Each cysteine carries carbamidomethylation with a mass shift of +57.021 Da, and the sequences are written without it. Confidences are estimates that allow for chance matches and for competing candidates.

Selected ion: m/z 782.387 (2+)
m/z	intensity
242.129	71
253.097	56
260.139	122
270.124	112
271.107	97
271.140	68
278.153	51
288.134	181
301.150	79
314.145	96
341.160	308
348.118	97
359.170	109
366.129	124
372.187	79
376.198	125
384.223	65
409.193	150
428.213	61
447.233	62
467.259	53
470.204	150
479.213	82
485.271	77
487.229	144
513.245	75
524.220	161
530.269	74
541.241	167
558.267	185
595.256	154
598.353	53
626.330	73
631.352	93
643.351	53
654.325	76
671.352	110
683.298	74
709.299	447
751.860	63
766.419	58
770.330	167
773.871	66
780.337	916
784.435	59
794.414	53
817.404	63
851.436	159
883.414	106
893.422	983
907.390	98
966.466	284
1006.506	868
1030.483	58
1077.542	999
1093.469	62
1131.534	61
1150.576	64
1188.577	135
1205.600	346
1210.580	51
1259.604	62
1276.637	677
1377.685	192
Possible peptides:
1. WTAQALLANADMMK (confidence 0.99)
PTMs: none
Molecular formula: C68H110N18O20S2
Matched intensity: 76%
Backbone bonds with an ion: 12 of 13
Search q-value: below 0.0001
Residues the ladder does not order: M13-K14
Explained peaks: 260.139 [a2+]; 270.124 [b2-H2O+]; 271.140 [int AQA]; 278.153 [y2+]; 288.134 [b2+]; 301.150 [int TAQ]; 341.160 [b3-H2O+]; 359.170 [b3+]; 372.187 [int TAQA]; 384.223 [int AQAL]; 409.193 [y3+]; 470.204 [b4-NH3+]; 487.229 [b4+]; 524.220 [y4+]; 530.269 [y10-H2O++]; 541.241 [b5-NH3+]; 558.267 [b5+]; 595.256 [y5+]; 643.351 [a6+]; 654.325 [b6-NH3+]; 671.352 [b6+]; 709.299 [y6+]; 766.419 [b7-H2O+]; 773.871 [prec-NH3++]; 780.337 [y7+]; 784.435 [b7+]; 893.422 [y8+]; 1006.506 [y9+]; 1077.542 [y10+]; 1188.577 [y11-NH3+]; 1205.600 [y11+]; 1259.604 [y12-NH3+]; 1276.637 [y12+]; 1377.685 [y13+]

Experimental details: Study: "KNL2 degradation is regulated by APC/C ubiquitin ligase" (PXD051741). The sample originates from Arabidopsis thaliana. Sample details: extract: IgG bead affinity purification, in-gel tryptic digest. Enzymatic digestion was performed using trypsin. Instrument: maXis.